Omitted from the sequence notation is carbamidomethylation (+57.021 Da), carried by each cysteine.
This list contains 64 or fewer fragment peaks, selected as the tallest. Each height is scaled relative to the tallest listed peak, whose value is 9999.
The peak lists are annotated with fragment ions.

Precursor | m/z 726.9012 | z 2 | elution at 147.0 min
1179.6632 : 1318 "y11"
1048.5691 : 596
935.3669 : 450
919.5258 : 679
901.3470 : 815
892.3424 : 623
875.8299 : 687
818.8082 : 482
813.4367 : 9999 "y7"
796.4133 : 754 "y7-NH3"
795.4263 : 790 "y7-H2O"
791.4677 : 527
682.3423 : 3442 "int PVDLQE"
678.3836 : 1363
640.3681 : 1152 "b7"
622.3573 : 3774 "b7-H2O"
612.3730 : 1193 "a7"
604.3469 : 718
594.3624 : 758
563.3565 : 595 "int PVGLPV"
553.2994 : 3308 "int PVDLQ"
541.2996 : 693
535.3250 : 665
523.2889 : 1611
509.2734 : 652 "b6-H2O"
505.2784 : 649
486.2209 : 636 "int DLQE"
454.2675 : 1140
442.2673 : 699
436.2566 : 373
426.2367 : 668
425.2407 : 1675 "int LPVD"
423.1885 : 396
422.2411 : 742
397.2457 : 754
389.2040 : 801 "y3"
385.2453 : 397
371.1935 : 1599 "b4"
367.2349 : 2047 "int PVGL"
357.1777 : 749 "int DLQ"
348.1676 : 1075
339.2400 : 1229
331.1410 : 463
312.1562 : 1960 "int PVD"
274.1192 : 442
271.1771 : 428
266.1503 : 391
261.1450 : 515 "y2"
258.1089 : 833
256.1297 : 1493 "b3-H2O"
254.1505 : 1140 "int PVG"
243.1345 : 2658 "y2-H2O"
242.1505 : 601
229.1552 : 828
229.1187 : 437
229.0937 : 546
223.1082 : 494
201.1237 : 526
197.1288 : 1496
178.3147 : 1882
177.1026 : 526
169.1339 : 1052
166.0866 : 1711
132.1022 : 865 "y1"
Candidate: SSVPVGLPVDLQEL
Confidence: highly likely, 90%
Modifications: none
Molecular formula: C65H109N15O22
Mass error: +0.5 ppm
Bond coverage: 6 of 13
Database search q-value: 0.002
Species: Homo sapiens
Order not shown by the fragments: S1-V3, V5-L7, P8-L11

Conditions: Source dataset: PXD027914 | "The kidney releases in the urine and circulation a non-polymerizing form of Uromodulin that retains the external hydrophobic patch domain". Species sampled: Homo sapiens. The proteins were cleaved with chymotrypsin. Frag. method: HCD.